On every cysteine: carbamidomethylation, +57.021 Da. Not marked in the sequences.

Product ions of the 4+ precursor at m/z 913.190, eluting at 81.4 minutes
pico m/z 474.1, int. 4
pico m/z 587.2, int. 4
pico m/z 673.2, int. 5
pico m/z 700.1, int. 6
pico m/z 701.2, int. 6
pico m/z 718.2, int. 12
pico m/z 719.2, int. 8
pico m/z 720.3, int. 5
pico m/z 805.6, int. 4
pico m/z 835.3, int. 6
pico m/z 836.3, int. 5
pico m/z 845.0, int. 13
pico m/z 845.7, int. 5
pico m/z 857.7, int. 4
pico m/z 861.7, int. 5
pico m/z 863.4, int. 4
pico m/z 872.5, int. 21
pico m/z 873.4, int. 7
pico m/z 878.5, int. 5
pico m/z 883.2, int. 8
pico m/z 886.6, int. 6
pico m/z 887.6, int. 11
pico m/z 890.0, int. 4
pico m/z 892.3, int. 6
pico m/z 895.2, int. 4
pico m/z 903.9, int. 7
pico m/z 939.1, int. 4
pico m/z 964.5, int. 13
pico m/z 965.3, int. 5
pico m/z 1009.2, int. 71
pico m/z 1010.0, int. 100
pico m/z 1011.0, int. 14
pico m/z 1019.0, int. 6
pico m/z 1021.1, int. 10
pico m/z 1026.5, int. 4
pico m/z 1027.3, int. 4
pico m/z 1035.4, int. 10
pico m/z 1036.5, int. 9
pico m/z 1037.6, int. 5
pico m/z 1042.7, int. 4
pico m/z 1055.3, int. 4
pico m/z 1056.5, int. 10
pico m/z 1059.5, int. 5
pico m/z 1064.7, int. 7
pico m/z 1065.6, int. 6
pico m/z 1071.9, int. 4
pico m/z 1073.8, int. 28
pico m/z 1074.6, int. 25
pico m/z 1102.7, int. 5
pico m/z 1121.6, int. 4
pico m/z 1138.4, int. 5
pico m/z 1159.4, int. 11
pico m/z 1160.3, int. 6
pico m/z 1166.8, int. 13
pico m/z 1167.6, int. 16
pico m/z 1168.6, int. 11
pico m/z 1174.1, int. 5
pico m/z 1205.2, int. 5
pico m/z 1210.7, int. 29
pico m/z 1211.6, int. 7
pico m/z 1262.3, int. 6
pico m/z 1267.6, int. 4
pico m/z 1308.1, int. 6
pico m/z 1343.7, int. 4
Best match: KIEFEQFLPM(ox)MQAISNNKDQGGYEDFVEGLR
Conf.: toss-up
Other possibilities: KIEFEQFLPMM(ox)QAISNNKDQGGYEDFVEGLR (toss-up)
Positional isomers that this scan does not fully resolve.
Matched peaks, assuming the first: 835.3 -> y7; 1021.1 -> y18++; 1056.5 -> y19++; 1308.1 -> y23++; 872.5 -> y23+++; 1035.4 -> b8; 1205.2 -> b20++; 1262.3 -> b22++; 1343.7 -> b23++; 1159.4 -> b30+++; 1167.6 -> y10-NH3; 964.5 -> y8 or y17++; 1168.6 -> y10-NH3 13C

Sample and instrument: Protein cleavage by trypsin. Fragmented by CID. Fragment tolerance: 0.5 m/z.